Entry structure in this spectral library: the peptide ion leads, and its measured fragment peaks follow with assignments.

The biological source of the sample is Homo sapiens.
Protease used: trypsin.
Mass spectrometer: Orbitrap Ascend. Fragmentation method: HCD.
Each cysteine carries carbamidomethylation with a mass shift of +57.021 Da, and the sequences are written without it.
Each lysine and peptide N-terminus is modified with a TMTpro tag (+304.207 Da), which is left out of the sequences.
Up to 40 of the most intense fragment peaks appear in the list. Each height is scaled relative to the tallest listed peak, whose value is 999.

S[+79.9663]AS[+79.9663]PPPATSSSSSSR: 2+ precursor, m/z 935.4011
-----
175.119;22 [y1]
230.170;17
248.193;32
305.214;27 [cleaved tag]
374.235;72
445.272;50 [b2-H3PO4]
514.294;372
532.305;90
610.279;15 [y6]
611.346;22
612.271;230 [b3-H3PO4]
697.310;27 [y7]
798.357;26 [y8]
828.418;124
837.422;826
846.428;332
855.434;19
868.400;16
877.406;71
886.411;429 [p-H3PO4^2+]
895.417;61
966.447;47 [y10]
1046.474;16 [y11-NH3]
1063.499;93 [y11]
1142.542;94 [y12-H2O]
1143.530;44 [y12-NH3]
1160.552;999 [y12]
1229.574;49 [y13-H3PO4]
1300.611;51 [y14-H3PO4]
1369.633;21
1426.654;20
1511.708;15
1512.705;55
1513.703;65
1516.717;28
1517.717;39
1518.722;58
1530.716;19
1536.729;20
1611.677;16
-----
Reliability: near certain, 98%

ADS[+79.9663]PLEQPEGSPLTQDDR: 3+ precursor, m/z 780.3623
-----
175.119;225 [y1]
183.149;82
199.107;164 [internal PE-CO]
208.108;61
227.102;162 [internal PE]
240.097;127
284.124;80 [internal PEG]
290.145;263 [y2]
315.182;465
329.180;198
353.145;72
371.155;95 [internal PEGS]
371.724;300
376.251;132 [b1]
405.172;63 [y3]
450.243;114
491.278;159 [b2]
533.231;71 [y4]
560.300;575 [b3-H3PO4]
607.785;186 [y11^2+]
634.278;201 [y5]
657.352;225 [b4-H3PO4]
658.277;107 [b3]
662.809;162 [y12-H2O^2+]
742.441;92
747.362;60 [y6]
770.436;225 [b5-H3PO4]
840.417;107 [a5]
844.414;640 [y7]
868.412;192 [b5]
899.478;238 [b6-H3PO4]
931.448;85 [y8]
988.467;399 [y9]
997.455;290 [b6]
1027.536;186 [b7-H3PO4]
1117.510;166 [y10]
1125.514;156 [b7]
1196.552;66 [y11-H2O]
1214.563;999 [y11]
1325.597;66 [y12-NH3]
-----
Reliability: near certain, 99%

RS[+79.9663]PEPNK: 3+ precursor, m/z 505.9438
-----
230.170;104
231.161;111 [b1^2+]
265.672;355 [b2-H3PO4^2+]
300.663;147
314.660;470 [b2^2+]
331.712;248 [y3^2+]
366.109;168
378.720;138 [b4-H3PO4^2+]
387.725;135
388.287;123
406.262;127
413.710;451
418.298;144
426.143;120
426.715;999
427.139;166
427.708;711 [b4^2+]
451.319;275 [y1]
456.732;574
473.285;609 [p-H3PO4^3+]
475.702;120
479.288;875
487.320;363
519.346;187
530.337;244 [b2-H3PO4]
565.363;146 [y2]
628.361;102
628.857;261
629.355;306
631.362;176
631.864;282
637.863;133
638.359;158
639.865;104
640.870;132
662.416;929 [y3]
677.847;105
678.345;123
680.349;112
888.509;237 [y5]
-----
Reliability: near certain, 99%